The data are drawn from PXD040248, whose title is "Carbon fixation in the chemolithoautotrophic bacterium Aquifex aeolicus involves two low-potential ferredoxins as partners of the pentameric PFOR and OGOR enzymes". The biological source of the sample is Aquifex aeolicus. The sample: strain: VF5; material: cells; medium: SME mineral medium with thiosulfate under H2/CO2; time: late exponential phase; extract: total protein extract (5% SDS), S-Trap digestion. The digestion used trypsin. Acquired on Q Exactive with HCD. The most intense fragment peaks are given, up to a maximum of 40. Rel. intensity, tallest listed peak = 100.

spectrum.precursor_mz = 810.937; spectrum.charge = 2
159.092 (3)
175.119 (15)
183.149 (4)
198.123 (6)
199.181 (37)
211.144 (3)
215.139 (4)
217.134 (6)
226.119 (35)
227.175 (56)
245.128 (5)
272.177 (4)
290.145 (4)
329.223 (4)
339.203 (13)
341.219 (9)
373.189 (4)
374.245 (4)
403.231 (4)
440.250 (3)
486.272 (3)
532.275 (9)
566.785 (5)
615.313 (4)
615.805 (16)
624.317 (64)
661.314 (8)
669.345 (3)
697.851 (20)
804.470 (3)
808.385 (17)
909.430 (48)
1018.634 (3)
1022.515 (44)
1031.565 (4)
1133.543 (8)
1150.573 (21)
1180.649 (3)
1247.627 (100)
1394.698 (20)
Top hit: ILFPQLTFEEIDR
How sure: 0.99
PTMs: none | Molecular formula: C76H117N17O22 | Calculated monoisotopic mass: 1619.8559 Da | Bonds covered: 11 of 12 | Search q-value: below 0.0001 | Neutral mass: 1619.859 Da | Order not shown by the fragments: none
Ions assigned: 1247.63 [y10]; 624.32 [y10++]; 227.18 [b2]; 909.43 [y7]; 1022.52 [y8]; 199.18 [a2]; 226.12 [internal PQ]; 1150.57 [y9]; 697.85 [y11++]; 1394.70 [y11]; 808.39 [y6]; 615.81 [y10-NH3++]; 175.12 [y1]; 339.20 [internal PQL]; 532.28 [y4]; 661.31 [y5]; 1133.54 [y9-NH3]; 217.13 [internal FP-CO]; 198.12 [internal PQ-CO]; 566.79 [y9-H2O++]; 245.13 [internal FP]; 403.23 [y3]; 615.31 [y10-H2O++]; 374.25 [b3]; 215.14 [internal LT]; 373.19 [internal FPQ]; 290.15 [y2]; 486.27 [internal LFPQ]; 440.25 [internal PQLT]